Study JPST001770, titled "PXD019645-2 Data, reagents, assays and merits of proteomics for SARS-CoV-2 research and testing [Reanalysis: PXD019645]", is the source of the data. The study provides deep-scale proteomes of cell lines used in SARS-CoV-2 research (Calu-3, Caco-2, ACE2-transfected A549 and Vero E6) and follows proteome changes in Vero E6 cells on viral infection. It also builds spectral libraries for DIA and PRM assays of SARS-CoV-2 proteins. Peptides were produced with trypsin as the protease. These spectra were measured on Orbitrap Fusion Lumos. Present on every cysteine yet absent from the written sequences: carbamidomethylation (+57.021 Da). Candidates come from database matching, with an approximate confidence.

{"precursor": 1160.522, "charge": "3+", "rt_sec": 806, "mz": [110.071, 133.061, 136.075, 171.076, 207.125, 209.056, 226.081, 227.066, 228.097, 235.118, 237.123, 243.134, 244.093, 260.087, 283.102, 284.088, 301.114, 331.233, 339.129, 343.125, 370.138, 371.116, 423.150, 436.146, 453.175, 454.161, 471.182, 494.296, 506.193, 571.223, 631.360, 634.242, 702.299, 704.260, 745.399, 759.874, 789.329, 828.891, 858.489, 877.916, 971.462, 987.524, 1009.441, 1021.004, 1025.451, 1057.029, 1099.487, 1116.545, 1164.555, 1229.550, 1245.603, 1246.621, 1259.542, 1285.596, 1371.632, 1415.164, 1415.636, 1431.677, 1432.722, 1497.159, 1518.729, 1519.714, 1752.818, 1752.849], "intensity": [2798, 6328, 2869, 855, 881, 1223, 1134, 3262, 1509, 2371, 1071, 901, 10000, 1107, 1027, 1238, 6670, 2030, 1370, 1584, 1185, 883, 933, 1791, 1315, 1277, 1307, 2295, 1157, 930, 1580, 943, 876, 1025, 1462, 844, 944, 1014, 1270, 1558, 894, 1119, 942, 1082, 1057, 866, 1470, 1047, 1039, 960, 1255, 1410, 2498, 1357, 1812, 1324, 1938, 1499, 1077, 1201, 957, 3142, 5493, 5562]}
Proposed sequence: DQGSTYSGDLESEAVSTPHSWEEELNHYALK - strong
Monoisotopic mass: 3478.5437 Da; Residues whose order the peaks leave open: D1-Q2, S4-T17, P18-H19, A29-K31
What each peak is: 110.071 (immonium H), 136.075 (immonium Y), 207.125 (PH-28 internal), 226.081 (b2-18), 227.066 (b2-17), 235.118 (PH internal), 243.134 (LE internal), 244.093 (b2), 260.087 (SGD internal), 283.102 (b3-18), 284.088 (b3-17), 301.114 (b3), 331.233 (y3), 370.138 (b4-18), 371.116 (b4-17), 423.150 (YSGD internal), 471.182 (b5-18), 494.296 (y4), 631.360 (y5), 634.242 (b6-18), 745.399 (y6), 759.874 (y12^2+), 858.489 (y7), 987.524 (y8), 1245.603 (y10), 1431.677 (y11), 1518.729 (y12), 1752.849 (y14)